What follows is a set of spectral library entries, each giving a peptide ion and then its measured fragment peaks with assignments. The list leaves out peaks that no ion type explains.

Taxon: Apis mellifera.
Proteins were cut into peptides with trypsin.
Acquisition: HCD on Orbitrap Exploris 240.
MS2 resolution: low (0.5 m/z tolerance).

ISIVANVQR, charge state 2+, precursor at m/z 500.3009
173.22 999 a2
175.23 315 y1
183.19 137 b2-18
201.14 520 b2
286.24 145 a3 or y2-17
296.25 258 b3-18
385.29 109 y3-17
516.38 227 y4
587.38 677 y5
588.41 202 y5 iso1
686.47 720 y6
687.47 267 y6 iso1
799.54 303 y7
800.49 121 y7 iso1
886.60 426 y8
887.58 232 y8 iso1
Estimated confidence: 99%